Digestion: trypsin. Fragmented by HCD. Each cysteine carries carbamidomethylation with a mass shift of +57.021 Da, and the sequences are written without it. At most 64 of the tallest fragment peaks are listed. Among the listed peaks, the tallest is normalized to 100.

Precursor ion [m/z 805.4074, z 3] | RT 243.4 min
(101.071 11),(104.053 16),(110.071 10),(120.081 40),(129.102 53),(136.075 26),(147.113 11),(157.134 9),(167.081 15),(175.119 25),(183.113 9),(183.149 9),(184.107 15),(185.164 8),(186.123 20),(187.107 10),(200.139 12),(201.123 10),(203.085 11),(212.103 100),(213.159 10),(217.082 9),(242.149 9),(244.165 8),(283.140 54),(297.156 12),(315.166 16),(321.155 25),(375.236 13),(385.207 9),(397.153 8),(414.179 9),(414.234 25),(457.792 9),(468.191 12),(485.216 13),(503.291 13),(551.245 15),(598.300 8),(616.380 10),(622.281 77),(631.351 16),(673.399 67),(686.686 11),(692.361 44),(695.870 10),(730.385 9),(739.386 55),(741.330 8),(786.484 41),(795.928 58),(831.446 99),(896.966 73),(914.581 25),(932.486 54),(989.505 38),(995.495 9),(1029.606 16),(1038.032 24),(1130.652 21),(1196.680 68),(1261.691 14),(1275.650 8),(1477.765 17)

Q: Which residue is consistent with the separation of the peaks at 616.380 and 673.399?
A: The gap amounts to 57.019; the matching residue is glycine (G) at residue mass 57.021.

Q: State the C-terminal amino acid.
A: R, that is, arginine.

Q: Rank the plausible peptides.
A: [-17.0265]-QDLPNAMAISEMTDKLGLQSLR [firm]

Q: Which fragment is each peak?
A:
- 101.071: immonium Q
- 104.053: immonium M
- 175.119: y1
- 183.113: int(IS-H2O)
- 184.107: int(PN-CO)
- 201.123: int(IS)
- 203.085: int(AM)
- 212.103: int(PN)
- 217.082: int(SE)
- 242.149: int(LQ)
- 283.140: int(PNA)
- 375.236: y3
- 414.179: int(PNAM)
- 414.234: int(DKLG)
- 457.792: y8^2+
- 485.216: int(PNAMA)
- 503.291: y4
- 551.245: b5
- 598.300: int(PNAMAI)
- 616.380: y5
- 622.281: b6
- 631.351: y11^2+
- 673.399: y6
- 692.361: y19^3+
- 695.870: y12^2+
- 730.385: y13-H2O^2+
- 739.386: y13^2+
- 786.484: y7
- 795.928: y14^2+
- 831.446: y15^2+
- 896.966: y16^2+
- 914.581: y8
- 932.486: y17^2+
- 989.505: y18^2+
- 1029.606: y9
- 1038.032: y19^2+
- 1130.652: y10
- 1261.691: y11
- 1477.765: y13